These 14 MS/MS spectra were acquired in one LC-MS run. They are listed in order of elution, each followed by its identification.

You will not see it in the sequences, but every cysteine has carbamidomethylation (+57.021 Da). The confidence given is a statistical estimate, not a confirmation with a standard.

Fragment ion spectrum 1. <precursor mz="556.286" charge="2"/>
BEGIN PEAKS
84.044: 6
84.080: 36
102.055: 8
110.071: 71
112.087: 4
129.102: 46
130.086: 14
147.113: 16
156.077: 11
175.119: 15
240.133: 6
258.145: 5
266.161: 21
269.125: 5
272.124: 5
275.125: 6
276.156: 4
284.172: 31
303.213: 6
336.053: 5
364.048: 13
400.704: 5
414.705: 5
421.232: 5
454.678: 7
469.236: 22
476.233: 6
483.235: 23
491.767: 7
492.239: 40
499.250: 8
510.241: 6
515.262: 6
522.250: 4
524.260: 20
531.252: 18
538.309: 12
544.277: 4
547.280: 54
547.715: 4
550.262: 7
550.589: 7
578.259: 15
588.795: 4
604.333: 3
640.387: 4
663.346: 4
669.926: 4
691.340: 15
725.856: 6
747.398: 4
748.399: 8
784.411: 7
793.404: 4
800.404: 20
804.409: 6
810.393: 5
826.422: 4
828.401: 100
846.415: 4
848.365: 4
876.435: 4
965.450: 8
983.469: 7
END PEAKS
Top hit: ERYEIHHK (99%)
Matched peaks:
84.04,Imm-E-H2O
84.08,Imm-K-NH3
102.06,a_1
110.07,Imm-H
112.09,Imm-R-NH3
129.10,y_1-H2O
130.09,y_1-NH3
147.11,y_1
266.16,y_2-H2O
269.13,b_2-NH3
275.13,internal HH
284.17,y_2
414.71,b_6++
421.23,y_3
483.24,b_7++
491.77,y_7++
547.28,p-H2O++
550.26,a_4
578.26,b_4
663.35,a_5
691.34,b_5
800.40,a_6
810.39,b_6-H2O
826.42,y_6
828.40,b_6
965.45,b_7

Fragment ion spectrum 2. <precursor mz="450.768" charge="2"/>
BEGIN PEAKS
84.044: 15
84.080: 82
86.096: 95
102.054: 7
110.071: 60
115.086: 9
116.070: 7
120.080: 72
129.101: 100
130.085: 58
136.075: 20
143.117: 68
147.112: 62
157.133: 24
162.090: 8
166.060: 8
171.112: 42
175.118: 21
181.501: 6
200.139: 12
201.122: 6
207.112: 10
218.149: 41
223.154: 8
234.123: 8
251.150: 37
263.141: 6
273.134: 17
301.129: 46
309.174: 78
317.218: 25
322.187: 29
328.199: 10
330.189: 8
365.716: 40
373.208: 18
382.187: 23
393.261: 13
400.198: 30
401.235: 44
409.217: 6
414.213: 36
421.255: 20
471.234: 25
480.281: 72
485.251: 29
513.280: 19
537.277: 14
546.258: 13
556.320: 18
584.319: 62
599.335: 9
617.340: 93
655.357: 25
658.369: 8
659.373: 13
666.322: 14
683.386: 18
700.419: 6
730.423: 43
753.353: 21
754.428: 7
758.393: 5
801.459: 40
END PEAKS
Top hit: VAIHYVAK (99%)
Taxon: Pisum sativum
Matched peaks:
84.08,Imm-K-NH3
86.10,Imm-L/I
110.07,Imm-H
129.10,y_1-H2O
130.09,y_1-NH3
136.08,Imm-Y
143.12,a_2
147.11,y_1
171.11,b_2
200.14,y_2-H2O
201.12,y_2-NH3
218.15,y_2
223.15,internal IH-CO
251.15,internal IH
263.14,internal YV
273.13,internal HY-CO
301.13,internal HY
309.17,y_5++
317.22,y_3
322.19,internal AIH
365.72,y_6++
393.26,a_4
400.20,internal HYV
401.24,y_7++
414.21,internal IHY
421.26,b_4
471.23,internal HYVA
480.28,y_4
485.25,internal AIHY
513.28,internal IHYV
556.32,a_5
584.32,b_5
617.34,y_5
683.39,b_6
730.42,y_6
754.43,b_7
801.46,y_7

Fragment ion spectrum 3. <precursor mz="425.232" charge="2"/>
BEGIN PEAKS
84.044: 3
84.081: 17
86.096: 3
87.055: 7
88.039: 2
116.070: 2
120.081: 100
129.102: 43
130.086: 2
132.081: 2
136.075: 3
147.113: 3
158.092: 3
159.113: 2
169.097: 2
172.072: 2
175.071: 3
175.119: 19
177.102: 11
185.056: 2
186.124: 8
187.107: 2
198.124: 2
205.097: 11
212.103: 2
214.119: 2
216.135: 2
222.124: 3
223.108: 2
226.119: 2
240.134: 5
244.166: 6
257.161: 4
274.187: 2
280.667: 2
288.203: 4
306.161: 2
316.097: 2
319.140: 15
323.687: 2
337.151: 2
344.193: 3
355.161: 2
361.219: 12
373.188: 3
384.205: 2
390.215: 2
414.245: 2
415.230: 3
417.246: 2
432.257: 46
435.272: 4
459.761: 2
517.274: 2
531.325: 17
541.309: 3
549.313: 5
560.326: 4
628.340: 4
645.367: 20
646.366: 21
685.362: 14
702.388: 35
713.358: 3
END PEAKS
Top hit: FGNVASVR (99%)
Taxon: Pisum sativum
Matched peaks:
87.06,Imm-N
120.08,Imm-F
158.09,y_1-NH3
159.11,internal SV-CO
169.10,internal SV-H2O
172.07,internal GN
175.12,y_1
177.10,a_2
186.12,internal NV-CO
187.11,internal SV
205.10,b_2
214.12,internal NV
257.16,y_2-NH3
274.19,y_2
319.14,b_3
344.19,y_3-NH3
361.22,y_3
414.25,y_4-H2O
415.23,y_4-NH3
432.26,y_4
531.33,y_5
628.34,y_6-NH3
645.37,y_6
685.36,y_7-NH3
702.39,y_7

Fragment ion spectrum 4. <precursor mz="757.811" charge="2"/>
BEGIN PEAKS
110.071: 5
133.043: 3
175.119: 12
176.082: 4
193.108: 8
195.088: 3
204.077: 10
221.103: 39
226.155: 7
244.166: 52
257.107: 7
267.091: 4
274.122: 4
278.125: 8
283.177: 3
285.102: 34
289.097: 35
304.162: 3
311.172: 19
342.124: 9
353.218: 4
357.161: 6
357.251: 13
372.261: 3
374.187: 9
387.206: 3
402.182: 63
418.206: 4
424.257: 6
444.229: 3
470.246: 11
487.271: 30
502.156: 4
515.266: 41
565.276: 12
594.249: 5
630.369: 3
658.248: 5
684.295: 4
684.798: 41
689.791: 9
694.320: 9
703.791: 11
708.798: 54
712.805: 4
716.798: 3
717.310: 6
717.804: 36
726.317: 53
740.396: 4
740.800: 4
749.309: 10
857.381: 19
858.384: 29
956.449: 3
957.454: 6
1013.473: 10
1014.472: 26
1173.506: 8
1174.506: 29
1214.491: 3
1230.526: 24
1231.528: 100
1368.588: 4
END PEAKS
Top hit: M[Oxidation]HGCGVYEFNER (99%)
Taxon: Pisum sativum
Matched peaks:
110.07,Imm-H
133.04,Imm-C(cam)
175.12,y_1
221.10,b_2-CH4SO
257.11,a_2
267.09,b_2-H2O
278.13,b_3-CH4SO
285.10,b_2
304.16,y_2
342.12,b_3
418.21,y_3
502.16,b_4
565.28,y_4
594.25,b_6-CH4SO
658.25,b_6
684.30,y_11++
694.32,y_5
857.38,y_6
956.45,y_7
1013.47,y_8
1173.51,y_9
1230.53,y_10

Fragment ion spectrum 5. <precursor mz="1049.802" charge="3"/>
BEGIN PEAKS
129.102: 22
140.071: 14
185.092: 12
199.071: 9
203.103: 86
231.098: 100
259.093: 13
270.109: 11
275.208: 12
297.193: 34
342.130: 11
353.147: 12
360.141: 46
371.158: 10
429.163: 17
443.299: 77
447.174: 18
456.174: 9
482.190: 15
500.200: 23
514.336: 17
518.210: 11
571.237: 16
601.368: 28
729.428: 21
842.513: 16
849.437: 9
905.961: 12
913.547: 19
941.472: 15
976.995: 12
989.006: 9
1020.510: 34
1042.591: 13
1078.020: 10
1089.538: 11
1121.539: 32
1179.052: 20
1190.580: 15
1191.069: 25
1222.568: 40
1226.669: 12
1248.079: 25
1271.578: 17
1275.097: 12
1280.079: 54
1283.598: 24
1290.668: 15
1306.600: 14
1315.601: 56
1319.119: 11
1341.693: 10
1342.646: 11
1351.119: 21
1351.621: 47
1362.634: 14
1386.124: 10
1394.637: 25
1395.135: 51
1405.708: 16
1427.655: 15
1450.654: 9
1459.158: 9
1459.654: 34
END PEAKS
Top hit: TEESAADSDSDSAANYKDTM[Oxidation]EALQSAPAKK (99%)
Taxon: Pisum sativum
Matched peaks:
129.10,y_1-H2O
203.10,a_2
231.10,b_2
259.09,internal EE
275.21,y_2
297.19,internal PAK
342.13,b_3-H2O
360.14,b_3
429.16,b_4-H2O
443.30,y_4
447.17,b_4
500.20,b_5-H2O
514.34,y_5
518.21,b_5
571.24,b_6-H2O
601.37,y_6
729.43,y_7
842.51,y_8
905.96,y_16++
913.55,y_9
941.47,y_17++
977.00,y_18++
1020.51,y_19++
1042.59,y_10
1078.02,y_20++
1089.54,y_21-CH4SO++
1121.54,y_21++
1179.05,y_22++
1222.57,y_23++
1226.67,y_12-CH4SO
1248.08,y_24-CH4SO++
1271.58,y_24-NH3++
1280.08,y_24++
1283.60,y_25-CH4SO++
1290.67,y_12
1306.60,y_25-H2O++
1315.60,y_25++
1319.12,y_26-CH4SO++
1351.12,y_26++
1351.62,y_26++ M+1
1362.63,y_27-CH4SO++
1386.12,y_27-NH3++
1394.64,y_27++
1395.14,y_27++ M+1
1405.71,y_13
1450.65,y_28-NH3++
1459.16,y_28++

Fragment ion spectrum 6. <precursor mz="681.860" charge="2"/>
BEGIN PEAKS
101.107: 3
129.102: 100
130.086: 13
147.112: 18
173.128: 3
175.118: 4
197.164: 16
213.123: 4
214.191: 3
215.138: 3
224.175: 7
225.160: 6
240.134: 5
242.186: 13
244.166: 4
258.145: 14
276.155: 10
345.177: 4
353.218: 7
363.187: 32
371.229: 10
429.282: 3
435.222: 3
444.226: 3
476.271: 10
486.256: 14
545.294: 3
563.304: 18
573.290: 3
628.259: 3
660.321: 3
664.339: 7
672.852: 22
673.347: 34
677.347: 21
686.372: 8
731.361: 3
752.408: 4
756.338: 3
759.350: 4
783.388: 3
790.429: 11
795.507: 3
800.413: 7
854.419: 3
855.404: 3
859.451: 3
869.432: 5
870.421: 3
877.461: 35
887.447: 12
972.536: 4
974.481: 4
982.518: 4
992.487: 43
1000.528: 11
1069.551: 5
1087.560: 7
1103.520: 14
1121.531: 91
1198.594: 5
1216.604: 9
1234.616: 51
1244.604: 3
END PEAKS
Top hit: KLEDSLNSLSEK (99%)
Taxon: Pisum sativum
Matched peaks:
101.11,a_1
129.10,y_1-H2O
130.09,y_1-NH3
147.11,y_1
214.19,a_2
224.18,b_2-H2O
225.16,b_2-NH3
242.19,b_2
258.15,y_2-H2O
276.16,y_2
345.18,y_3-H2O
353.22,b_3-H2O
363.19,y_3
371.23,b_3
435.22,b_8-H2O++
444.23,b_8++
476.27,y_4
486.26,b_4
545.29,y_5-H2O
563.30,y_5
573.29,b_5
660.32,y_6-NH3
672.85,p-H2O++
673.35,p-NH3++
677.35,y_6
686.37,b_6
783.39,b_7-NH3
790.43,y_7
800.41,b_7
859.45,y_8-H2O
869.43,b_8-H2O
870.42,b_8-NH3
877.46,y_8
887.45,b_8
972.54,a_9
974.48,y_9-H2O
982.52,b_9-H2O
992.49,y_9
1000.53,b_9
1069.55,b_10-H2O
1087.56,b_10
1103.52,y_10-H2O
1121.53,y_10
1198.59,b_11-H2O
1216.60,b_11
1234.62,y_11

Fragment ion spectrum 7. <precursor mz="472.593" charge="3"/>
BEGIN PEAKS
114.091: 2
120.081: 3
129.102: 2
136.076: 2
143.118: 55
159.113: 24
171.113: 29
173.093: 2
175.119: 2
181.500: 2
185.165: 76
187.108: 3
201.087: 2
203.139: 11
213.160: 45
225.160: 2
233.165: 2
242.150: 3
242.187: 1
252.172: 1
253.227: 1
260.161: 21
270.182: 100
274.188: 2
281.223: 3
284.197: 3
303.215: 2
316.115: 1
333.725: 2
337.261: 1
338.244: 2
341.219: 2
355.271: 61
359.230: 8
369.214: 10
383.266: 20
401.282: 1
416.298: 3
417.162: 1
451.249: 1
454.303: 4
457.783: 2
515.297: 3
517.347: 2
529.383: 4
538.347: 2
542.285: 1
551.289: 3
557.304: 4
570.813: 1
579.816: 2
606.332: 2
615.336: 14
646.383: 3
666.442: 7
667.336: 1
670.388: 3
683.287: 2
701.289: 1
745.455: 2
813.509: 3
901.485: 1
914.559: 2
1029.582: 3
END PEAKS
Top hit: SVAEDTFHIIRK (90%)
Matched peaks:
120.08,Imm-F
129.10,y_1-H2O
159.11,a_2
187.11,b_2
303.22,y_2
333.73,y_5++
416.30,y_3
457.78,y_7++
515.30,y_8++
529.38,y_4
570.81,y_9-H2O++
579.82,y_9++
606.33,y_10-H2O++
615.34,y_10++
666.44,y_5
813.51,y_6
914.56,y_7
1029.58,y_8
Probably co-isolated: TRVEAIVETIKR, 3+, precursor 472.28. Ions: y_1 175.12, y_4 517.35, b_5 557.30, b_6 670.39, y_6 745.46

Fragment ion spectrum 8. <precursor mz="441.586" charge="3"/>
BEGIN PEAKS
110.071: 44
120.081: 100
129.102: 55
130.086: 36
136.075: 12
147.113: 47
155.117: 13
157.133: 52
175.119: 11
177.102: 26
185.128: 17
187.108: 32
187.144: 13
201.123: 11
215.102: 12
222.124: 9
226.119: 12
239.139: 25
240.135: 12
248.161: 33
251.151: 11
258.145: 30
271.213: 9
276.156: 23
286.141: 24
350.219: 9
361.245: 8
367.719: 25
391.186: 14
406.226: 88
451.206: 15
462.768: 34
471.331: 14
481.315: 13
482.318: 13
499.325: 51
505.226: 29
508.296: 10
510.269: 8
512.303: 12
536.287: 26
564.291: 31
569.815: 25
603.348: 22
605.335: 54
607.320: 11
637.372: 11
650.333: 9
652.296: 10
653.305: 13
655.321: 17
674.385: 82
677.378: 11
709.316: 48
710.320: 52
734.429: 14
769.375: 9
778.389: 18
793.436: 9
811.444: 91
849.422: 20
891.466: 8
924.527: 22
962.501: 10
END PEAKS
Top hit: EGIVLGHIISER (85%)
Taxon: Pisum sativum
Matched peaks:
110.07,Imm-H
175.12,y_1
406.23,y_7++
462.77,y_8++
793.44,y_7-H2O
811.44,y_7
924.53,y_8
Probably co-isolated: KVLSALGFNDEK, 3+, precursor 440.91. Ions: y_1 147.11, y_2 276.16, y_3 391.19, b_5 499.33, y_4 505.23, y_5 652.30, y_6 709.32

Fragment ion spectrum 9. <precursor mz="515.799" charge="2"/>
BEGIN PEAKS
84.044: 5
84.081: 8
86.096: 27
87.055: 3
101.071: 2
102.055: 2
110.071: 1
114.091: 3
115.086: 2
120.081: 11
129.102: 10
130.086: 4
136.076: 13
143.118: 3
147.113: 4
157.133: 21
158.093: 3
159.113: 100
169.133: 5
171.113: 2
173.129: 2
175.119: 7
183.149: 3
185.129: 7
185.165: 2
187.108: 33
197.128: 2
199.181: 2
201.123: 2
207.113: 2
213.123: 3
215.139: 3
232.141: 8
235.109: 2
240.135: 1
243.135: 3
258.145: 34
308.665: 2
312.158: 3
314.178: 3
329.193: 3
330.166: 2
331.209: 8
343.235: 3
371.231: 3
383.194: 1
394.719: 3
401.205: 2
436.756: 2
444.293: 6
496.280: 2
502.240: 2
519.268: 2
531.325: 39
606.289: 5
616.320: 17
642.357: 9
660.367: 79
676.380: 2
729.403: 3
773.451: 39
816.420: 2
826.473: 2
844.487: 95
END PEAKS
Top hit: SVAIESLVGR (99%)
Taxon: Pisum sativum
Matched peaks:
84.04,Imm-E-H2O
86.10,Imm-L/I
102.06,Imm-E
143.12,internal VA-CO
157.13,internal AI-CO
158.09,y_1-NH3
159.11,a_2
171.11,internal VA
173.13,internal SL-CO
175.12,y_1
185.13,internal AI
187.11,b_2
201.12,internal SL
215.14,internal IE-CO
232.14,y_2
240.14,b_3-H2O
243.14,internal IE
258.15,b_3
312.16,internal IES-H2O
330.17,internal IES
331.21,y_3
343.24,a_4
371.23,b_4
401.21,internal AIES
444.29,y_4
531.33,y_5
642.36,y_6-H2O
660.37,y_6
773.45,y_7
826.47,y_8-H2O
844.49,y_8

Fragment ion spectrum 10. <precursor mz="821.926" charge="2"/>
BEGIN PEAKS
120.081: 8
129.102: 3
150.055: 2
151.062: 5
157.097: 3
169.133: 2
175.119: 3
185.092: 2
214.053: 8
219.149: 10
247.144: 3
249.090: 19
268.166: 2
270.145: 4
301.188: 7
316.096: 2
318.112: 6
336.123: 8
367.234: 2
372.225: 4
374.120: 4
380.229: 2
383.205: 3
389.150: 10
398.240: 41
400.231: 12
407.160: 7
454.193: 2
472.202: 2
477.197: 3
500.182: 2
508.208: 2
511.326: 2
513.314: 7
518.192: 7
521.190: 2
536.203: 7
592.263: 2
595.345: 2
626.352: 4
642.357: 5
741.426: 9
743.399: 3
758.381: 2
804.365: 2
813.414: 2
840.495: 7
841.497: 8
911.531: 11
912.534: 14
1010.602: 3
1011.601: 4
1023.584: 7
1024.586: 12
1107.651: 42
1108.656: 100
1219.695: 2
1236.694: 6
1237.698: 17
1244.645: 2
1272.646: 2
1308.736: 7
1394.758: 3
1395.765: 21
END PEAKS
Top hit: TM[Oxidation]SAEPVAVVELPQR (99%)
Taxon: Pisum sativum
Matched peaks:
175.12,y_1
185.09,b_2-CH4SO
249.09,b_2
268.17,internal PVA
318.11,b_3-H2O
336.12,b_3
367.23,internal PVAV
383.21,y_3-NH3
389.15,b_4-H2O
400.23,y_3
407.16,b_4
472.20,b_5-CH4SO
508.21,a_5
513.31,y_4
518.19,b_5-H2O
536.20,b_5
595.35,internal PVAVVE
642.36,y_5
741.43,y_6
813.41,p-NH3++
840.50,y_7
911.53,y_8
1010.60,y_9
1107.65,y_10
1236.69,y_11
1394.76,y_13

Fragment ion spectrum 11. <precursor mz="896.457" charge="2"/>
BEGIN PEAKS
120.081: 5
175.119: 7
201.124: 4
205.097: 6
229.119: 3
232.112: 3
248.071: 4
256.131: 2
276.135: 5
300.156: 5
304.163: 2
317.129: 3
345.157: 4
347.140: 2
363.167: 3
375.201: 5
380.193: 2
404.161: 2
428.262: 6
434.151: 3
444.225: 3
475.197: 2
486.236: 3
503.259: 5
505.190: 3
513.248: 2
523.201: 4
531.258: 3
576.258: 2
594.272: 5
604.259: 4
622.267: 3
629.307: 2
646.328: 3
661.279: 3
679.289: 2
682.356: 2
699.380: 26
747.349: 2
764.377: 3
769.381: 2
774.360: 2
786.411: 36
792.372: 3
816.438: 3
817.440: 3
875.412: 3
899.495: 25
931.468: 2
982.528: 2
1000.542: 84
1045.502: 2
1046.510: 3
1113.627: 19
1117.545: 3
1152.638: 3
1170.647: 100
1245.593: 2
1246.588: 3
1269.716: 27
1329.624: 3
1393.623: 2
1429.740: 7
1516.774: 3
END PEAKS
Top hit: FGASCVGITLSPVQAER (99%)
Taxon: Pisum sativum
Matched peaks:
120.08,Imm-F
175.12,y_1
201.12,internal LS
205.10,b_2
248.07,internal SC
276.14,b_3
304.16,y_2
317.13,internal CVG
345.16,b_4-H2O
347.14,internal SCV
363.17,b_4
375.20,y_3
404.16,internal SCVG
486.24,y_4-NH3
503.26,y_4
505.19,b_5-H2O
523.20,b_5
594.27,a_6
604.26,b_6-H2O
622.27,b_6
661.28,b_7-H2O
679.29,b_7
682.36,y_6-NH3
699.38,y_6
764.38,a_8
769.38,y_7-NH3
774.36,b_8-H2O
786.41,y_7
792.37,b_8
875.41,b_9-H2O
899.50,y_8
982.53,y_9-H2O
1000.54,y_9
1113.63,y_10
1152.64,y_11-H2O
1170.65,y_11
1269.72,y_12
1429.74,y_13
1516.77,y_14

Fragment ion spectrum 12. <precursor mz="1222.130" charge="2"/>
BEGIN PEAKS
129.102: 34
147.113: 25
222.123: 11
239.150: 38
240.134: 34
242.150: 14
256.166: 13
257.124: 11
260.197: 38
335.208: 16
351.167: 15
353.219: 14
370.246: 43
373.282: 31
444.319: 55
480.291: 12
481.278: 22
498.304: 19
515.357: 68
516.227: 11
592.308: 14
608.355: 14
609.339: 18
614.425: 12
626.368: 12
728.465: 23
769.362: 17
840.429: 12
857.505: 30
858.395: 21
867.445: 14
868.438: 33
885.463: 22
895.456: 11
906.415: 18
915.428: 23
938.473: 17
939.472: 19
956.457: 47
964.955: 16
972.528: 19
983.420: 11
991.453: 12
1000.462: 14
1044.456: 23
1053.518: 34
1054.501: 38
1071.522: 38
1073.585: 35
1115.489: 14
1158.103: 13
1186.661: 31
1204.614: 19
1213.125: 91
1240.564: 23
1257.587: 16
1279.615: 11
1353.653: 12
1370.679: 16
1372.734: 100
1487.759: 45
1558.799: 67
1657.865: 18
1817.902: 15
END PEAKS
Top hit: QKLQQCVADGELTDENVAALLK (99%)
Matched peaks:
129.10,y_1-H2O
147.11,y_1
239.15,b_2-H2O
240.13,b_2-NH3
242.15,internal LQ
256.17,internal AAL
257.12,internal QQ
260.20,y_2
353.22,b_3-NH3
370.25,b_3
373.28,y_3
444.32,y_4
480.29,b_4-H2O
481.28,b_4-NH3
498.30,b_4
515.36,y_5
516.23,internal QQCV
608.36,b_5-H2O
609.34,b_5-NH3
614.43,y_6
626.37,b_5
728.47,y_7
769.36,b_6-NH3
857.51,y_8
858.40,b_15++
867.45,b_7-H2O
868.44,b_7-NH3
885.46,b_7
906.42,b_16-H2O++
915.43,b_16++
939.47,b_8-NH3
964.96,b_17++
972.53,y_9
1000.46,b_18++
1053.52,b_9-H2O
1054.50,b_9-NH3
1071.52,b_9
1073.59,y_10
1158.10,y_21++
1186.66,y_11
1213.13,p-H2O++
1240.56,b_11-NH3
1257.59,b_11
1353.65,b_12-NH3
1370.68,b_12
1372.73,y_13
1487.76,y_14
1558.80,y_15
1657.87,y_16
1817.90,y_17

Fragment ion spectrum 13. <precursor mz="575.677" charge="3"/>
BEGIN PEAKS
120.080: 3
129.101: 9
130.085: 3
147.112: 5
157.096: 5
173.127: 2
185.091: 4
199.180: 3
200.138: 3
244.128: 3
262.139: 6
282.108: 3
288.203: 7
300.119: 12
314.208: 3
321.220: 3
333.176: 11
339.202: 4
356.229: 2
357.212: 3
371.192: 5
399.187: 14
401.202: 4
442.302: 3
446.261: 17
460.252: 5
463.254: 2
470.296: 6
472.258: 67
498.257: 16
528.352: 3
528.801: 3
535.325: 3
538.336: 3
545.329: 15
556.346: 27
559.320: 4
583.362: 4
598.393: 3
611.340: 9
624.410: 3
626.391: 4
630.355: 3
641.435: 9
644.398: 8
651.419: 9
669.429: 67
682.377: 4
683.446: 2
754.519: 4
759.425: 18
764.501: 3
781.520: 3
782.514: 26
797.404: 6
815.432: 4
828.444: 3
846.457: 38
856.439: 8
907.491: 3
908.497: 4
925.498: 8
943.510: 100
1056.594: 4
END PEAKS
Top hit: AKGVSLLLPSDVVIADK (99%)
Taxon: Pisum sativum
Matched peaks:
120.08,b_3-H2O++
129.10,y_1-H2O
130.09,y_1-NH3
147.11,y_1
157.10,internal GV
185.09,internal PS
200.14,b_2
244.13,y_2-H2O
262.14,y_2
282.11,internal PSD-H2O
300.12,internal PSD
314.21,internal SLL
333.18,y_3
339.20,b_4-NH3
356.23,b_4
357.21,internal GVSL
399.19,internal PSDV
401.20,internal SDVV
446.26,y_4
463.25,y_9-H2O++
472.26,y_9++
498.26,internal PSDVV
528.35,a_6
528.80,y_10++
538.34,b_6-H2O
545.33,y_5
556.35,b_6
611.34,internal PSDVVI
626.39,y_6-H2O
641.44,a_7
644.40,y_6
651.42,b_7-H2O
669.43,b_7
754.52,a_8
759.43,y_7
764.50,b_8-H2O
782.51,b_8
828.44,y_8-H2O
846.46,y_8
925.50,y_9-H2O
943.51,y_9
1056.59,y_10

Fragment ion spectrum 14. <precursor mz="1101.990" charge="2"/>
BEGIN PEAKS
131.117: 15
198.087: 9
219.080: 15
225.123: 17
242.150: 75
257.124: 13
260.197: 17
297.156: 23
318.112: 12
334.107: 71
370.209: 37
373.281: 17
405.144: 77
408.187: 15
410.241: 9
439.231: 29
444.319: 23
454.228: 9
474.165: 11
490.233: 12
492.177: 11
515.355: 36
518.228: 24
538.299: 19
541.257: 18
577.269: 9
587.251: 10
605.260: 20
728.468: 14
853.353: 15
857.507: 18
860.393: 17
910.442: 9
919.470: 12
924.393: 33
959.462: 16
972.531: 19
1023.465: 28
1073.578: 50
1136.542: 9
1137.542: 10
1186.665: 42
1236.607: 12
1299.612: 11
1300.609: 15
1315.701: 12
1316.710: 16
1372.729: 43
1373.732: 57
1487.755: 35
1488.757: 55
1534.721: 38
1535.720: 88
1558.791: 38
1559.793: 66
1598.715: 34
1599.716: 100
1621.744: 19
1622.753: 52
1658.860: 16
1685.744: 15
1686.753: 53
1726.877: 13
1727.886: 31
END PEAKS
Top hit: DAM[Oxidation]ALSPSDYIVACEM[Oxidation]LER (99%)
Taxon: Pisum sativum
Matched peaks:
334.11,b_3
405.14,b_4
454.23,b_5-CH4SO
490.23,a_5
518.23,b_5
577.27,a_6
587.25,b_6-H2O
605.26,b_6
853.35,y_6
860.39,y_7-CH4SO
924.39,y_7
959.46,y_8-CH4SO
1023.47,y_8
1136.54,y_9
1137.54,y_9 M+1
1299.61,y_10
1300.61,y_10 M+1
1534.72,y_13-CH4SO
1598.72,y_13
1621.74,y_14-CH4SO
1685.74,y_14

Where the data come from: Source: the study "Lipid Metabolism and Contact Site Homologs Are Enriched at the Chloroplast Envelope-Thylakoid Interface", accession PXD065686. The biological source of the sample is Lathyrus oleraceus. The sample: material: chloroplast membrane fraction; extract: sucrose gradient membrane fraction, in-gel tryptic digest. Peptides were produced with trypsin as the protease. MS used: Orbitrap Eclipse.